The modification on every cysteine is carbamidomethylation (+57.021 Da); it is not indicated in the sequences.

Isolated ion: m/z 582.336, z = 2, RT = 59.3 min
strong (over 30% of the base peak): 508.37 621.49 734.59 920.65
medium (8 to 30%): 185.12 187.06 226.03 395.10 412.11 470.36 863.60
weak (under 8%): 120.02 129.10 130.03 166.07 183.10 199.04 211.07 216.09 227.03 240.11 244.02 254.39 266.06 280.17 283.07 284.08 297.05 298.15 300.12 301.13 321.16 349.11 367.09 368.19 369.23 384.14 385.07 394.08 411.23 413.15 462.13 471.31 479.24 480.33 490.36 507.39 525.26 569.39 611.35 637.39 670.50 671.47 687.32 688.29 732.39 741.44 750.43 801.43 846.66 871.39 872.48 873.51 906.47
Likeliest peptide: ENGELLPILR[Label:13C(6)15N(4)]
How sure: 99%
PTMs: a heavy SILAC label on R10
Elemental formula: C45[13C]6H88N10[15N]4O16
Monoisotopic mass: 1162.6585 Da
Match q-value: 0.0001
Protein's organism: Homo sapiens
Precursor neutral mass: 1162.657 Da
Stretches of unproven order: E1-N2
Matched peaks: 185.12 y1, 216.09 a2, 226.03 b2-H2O, 283.07 b3-H2O, 411.23 y3, 412.11 b4-H2O, 490.36 y4-H2O, 508.37 y4, 525.26 b5-H2O, 621.49 y5, 734.59 y6, 846.66 y7-NH3, 863.60 y7, 920.65 y8

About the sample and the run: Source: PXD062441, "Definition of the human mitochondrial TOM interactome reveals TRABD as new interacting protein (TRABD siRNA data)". In terms of species, the sample is from Homo sapiens. Conditions of this sample: strain: HEK293 Flp-In T-REx; material: whole cell lysate; medium: SILAC DMEM high glucose with 10% dialyzed FBS; time: 72 h after siRNA transfection; silac mix: TRABD siRNA versus non-targeting siRNA. Digestion enzyme: trypsin. These are HCD spectra acquired on Orbitrap Ascend. Fragment tolerance: 0.5 m/z.